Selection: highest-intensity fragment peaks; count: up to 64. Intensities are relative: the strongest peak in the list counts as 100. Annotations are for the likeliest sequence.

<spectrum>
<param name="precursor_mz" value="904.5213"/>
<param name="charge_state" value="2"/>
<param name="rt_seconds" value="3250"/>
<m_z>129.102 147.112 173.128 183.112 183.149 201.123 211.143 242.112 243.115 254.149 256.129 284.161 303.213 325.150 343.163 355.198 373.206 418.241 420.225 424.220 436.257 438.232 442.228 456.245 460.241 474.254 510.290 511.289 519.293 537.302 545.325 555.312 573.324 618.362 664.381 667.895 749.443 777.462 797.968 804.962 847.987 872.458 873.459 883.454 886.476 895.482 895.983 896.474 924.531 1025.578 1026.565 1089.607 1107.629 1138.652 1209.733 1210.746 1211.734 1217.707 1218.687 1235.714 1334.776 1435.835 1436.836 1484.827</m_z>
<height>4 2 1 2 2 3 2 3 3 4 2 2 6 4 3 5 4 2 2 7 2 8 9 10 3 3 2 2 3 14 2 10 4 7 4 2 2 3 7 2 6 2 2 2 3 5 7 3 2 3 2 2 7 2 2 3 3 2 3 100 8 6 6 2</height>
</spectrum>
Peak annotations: 147.112 [y1 +K]; 303.213 [y2 +R]; 418.241 [y3 +D]; 664.381 [y5 +FV]; 777.462 [y6 +L]; 924.531 [y7 +F]; 1025.578 [y8 +T]; 1138.652 [y9 +L]; 1235.714 [y10 +P]; 618.362 [y10^2+]; 1334.776 [y11 +V]; 667.895 [y11^2+]; 1435.835 [y12 +T]; 847.987 [y15^2+ +SAT]; 201.123 [b2 +LS]; 373.206 [b4 +AT]; 474.254 [b5 +T]; 573.324 [b6 +V]; 129.102 [y1-H2O]; 1217.707 [y10-H2O]; 1218.687 [y10-NH3]; 183.112 [b2-H2O]; 254.149 [b3-H2O]; 355.198 [b4-H2O]; 456.245 [b5-H2O]; 555.312 [b6-H2O]; 173.128 [a2]; 545.325 [a6]; 183.149 [internal PL-CO]; 211.143 [internal PL]; 1436.836 [y12 M+1]
Peptide matches:
1) LSATTVPLTFLFVDRK	confident
Modified residues: none
Molecular formula: C85H138N20O23
Mass error: +2.0 ppm
Matched intensity: 64%
Backbone bonds with an ion: 13 of 15
Order not fixed by the main ion series: A3-T4, F12-V13

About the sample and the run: Sample conditions: run type: standard. The fragmentation method was HCD. The peptides are synthetic standards.